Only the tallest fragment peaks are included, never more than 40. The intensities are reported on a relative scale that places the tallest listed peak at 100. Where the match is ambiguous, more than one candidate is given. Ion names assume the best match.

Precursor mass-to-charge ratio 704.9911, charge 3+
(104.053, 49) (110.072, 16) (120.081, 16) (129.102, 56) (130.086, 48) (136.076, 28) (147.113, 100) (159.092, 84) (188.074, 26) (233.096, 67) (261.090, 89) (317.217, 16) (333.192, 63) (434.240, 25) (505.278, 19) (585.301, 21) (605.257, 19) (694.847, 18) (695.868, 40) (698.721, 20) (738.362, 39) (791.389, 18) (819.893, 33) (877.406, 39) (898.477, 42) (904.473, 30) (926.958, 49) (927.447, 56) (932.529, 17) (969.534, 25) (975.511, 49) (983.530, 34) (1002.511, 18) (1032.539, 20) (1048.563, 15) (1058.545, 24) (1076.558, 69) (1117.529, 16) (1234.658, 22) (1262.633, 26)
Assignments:
147.113	y1 +K
605.257	y5
1002.511	y8 +QRL
1117.529	y9 +D
694.847	y12 2+ +ATV
738.362	y13 2+ +S
819.893	y14 2+ +Y
877.406	y15 2+ +D
261.090	b2 +ME
129.102	y1-H2O
130.086	y1-NH3
233.096	a2
104.053	immonium M
136.076	immonium Y
Proposed sequence: MEVDYSATVDQRLPECEK
Conf.: almost certain, 99%
Mods: none
Molecular formula: C88H141N23O33S2
Calculated monoisotopic mass: 2111.9504 Da
Precursor mass error: +0.5 ppm
Matched intensity: 42%
Bonds covered: 9 of 17
Protein match: 26S proteasome non-ATPase regulatory subunit 12 (Psmd12, Q9D8W5)
Residues: 16-33
Species: Mus musculus
Neutral mass: 2111.951 Da
Order not shown by the fragments: M1-E2, A7-V9, Q11-L13, P14-E17
Probably co-isolated: MERQVFLATWK (2+), giving y2 333.192, y3 434.240, y4 505.278, b6 791.389, b7 904.473, b8 975.511, b9 1076.558, b10 1262.633

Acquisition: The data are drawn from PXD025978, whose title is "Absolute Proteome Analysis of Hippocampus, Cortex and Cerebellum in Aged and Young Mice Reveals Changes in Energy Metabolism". The sample derives from Mus musculus. Sample conditions: strain: C57BL/10J; extract: SDS lysate, MED FASP LysC and trypsin digest. Digest: trypsin. Note that the data were acquired on Q Exactive HF with HCD fragmentation.